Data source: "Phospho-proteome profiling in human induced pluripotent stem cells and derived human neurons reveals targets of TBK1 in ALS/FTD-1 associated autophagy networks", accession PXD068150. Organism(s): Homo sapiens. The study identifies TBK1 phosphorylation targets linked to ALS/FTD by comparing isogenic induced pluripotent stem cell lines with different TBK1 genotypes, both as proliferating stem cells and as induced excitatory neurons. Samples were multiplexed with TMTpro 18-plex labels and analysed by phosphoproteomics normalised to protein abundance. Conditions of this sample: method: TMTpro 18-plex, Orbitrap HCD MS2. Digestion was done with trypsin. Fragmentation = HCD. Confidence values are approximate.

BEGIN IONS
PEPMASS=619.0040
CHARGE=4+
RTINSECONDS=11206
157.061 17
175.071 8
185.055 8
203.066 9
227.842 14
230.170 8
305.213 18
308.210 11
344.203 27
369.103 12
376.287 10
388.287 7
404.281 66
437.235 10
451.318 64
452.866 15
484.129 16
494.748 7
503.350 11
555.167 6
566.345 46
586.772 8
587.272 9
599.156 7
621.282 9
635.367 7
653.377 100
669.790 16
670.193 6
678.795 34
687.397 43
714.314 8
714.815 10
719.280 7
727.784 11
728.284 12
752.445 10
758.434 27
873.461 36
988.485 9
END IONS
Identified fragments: {"451.318": "y1", "566.345": "y2", "653.377": "y3", "752.445": "y4", "404.281": "b1", "503.350": "b2", "635.367": "y3-H2O", "687.397": "b4-H3PO4", "758.434": "b5-H3PO4", "873.461": "b6-H3PO4", "988.485": "b7-H3PO4", "376.287": "a1", "175.071": "internal SD-CO", "185.055": "internal SD-H2O", "203.066": "internal SD", "305.213": "whole tag"}
Proposed peptide: [TMTpro]-VVS[Phospho]DADDS[Phospho]DS[Phospho]DAVSDK[TMTpro] (confidence 98%)
Molecular formula: C79[13C]14H154N19[15N]4O48P3
Calculated mass: 2471.9881 Da
Mass error: -0.5 ppm
Intensity explained: 62%
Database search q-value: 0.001
Protein: Protein IWS1 homolog (IWS1, Q96ST2)
Location: 413-428
Protein's organism: Homo sapiens
Precursor neutral mass: 2471.987 Da
Order not shown by the fragments: S3-A12